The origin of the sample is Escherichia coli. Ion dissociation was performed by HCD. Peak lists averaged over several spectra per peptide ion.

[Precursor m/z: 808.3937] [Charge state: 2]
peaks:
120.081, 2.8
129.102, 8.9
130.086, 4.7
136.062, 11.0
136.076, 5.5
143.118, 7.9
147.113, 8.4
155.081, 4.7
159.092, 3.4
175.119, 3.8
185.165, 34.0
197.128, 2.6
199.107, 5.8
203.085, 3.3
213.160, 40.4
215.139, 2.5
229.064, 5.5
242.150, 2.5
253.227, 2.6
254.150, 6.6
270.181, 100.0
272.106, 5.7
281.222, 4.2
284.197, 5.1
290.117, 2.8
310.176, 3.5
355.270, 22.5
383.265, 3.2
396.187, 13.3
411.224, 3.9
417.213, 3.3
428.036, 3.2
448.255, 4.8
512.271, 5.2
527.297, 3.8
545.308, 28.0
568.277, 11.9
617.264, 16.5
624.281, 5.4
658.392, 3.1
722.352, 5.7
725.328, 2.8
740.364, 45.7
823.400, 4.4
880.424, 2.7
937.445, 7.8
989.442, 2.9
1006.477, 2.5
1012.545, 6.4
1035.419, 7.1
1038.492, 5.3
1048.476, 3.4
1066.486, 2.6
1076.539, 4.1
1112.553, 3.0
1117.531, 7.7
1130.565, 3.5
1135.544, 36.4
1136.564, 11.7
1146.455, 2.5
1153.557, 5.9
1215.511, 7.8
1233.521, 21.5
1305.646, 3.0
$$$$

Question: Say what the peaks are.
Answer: y1-H2O = 129.102 | y1-NH3 = 130.086 | immonium Y = 136.076 | y1 = 147.113 | a2 = 185.165 | internal-PT = 199.107 | b2 = 213.160 | b3 = 270.181 | internal-LGL = 284.197 | y2 = 310.176 | a4 = 355.270 | b4 = 383.265 | y3 = 411.224 | y4 = 512.271 | y11-H3PO4++ = 568.277 | y11++ = 617.264 | y6-H2O = 722.352 | y6 = 740.364 | y7-H3PO4 = 823.400 | y8-H3PO4 = 880.424 | y9-H3PO4 = 937.445 | y9 = 1035.419 | y10-H3PO4 = 1038.492 | y11-H3PO4 = 1135.544 | y11-H3PO4 M+1 = 1136.564 | y11-H2O = 1215.511 | y11 = 1233.521 | y13-H3PO4 = 1305.646

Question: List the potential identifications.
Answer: VLGLPTGGT[+79.9663]PMTTYK
P(correct): 99%
Also possible: -